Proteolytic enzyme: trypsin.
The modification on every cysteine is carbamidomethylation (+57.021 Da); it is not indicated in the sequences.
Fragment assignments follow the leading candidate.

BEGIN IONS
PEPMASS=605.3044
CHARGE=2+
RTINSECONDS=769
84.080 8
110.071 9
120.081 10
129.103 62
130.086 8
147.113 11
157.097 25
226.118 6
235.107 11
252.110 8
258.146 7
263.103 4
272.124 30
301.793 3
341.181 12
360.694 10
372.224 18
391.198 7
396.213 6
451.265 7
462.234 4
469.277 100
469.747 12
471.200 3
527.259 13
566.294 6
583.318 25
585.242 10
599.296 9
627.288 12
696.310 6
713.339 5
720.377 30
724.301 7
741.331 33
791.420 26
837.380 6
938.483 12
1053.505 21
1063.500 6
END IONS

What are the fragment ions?
147.113 is y1 | 372.224 is y3 | 469.277 is y4 | 583.318 is y5 | 720.377 is y6 | 360.694 is y6²⁺ | 791.420 is y7 | 396.213 is y7²⁺ | 938.483 is y8 | 469.747 is y8²⁺ | 1053.505 is y9 | 527.259 is y9²⁺ | 157.097 is b2 | 272.124 is b3 | 627.288 is b6 | 741.331 is b7 | 1063.500 is b10 | 130.086 is y1-NH3 | 258.146 is y2-NH3 | 451.265 is y4-H2O | 566.294 is y5-NH3 | 724.301 is b7-NH3 | 129.103 is a2 | 599.296 is a6 | 713.339 is a7 | 226.118 is int PQ | 235.107 is int DF-CO | 252.110 is int HN | 263.103 is int DF | 471.200 is int DFAH | 84.080 is Imm-K-NH3 | 110.071 is Imm-H | 120.081 is Imm-F

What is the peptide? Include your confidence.
1. GVDFAHNPPQK [0.99]

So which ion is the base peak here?
m/z 469.277, ion y4, the last 4 residues (PPQK), charge 1+.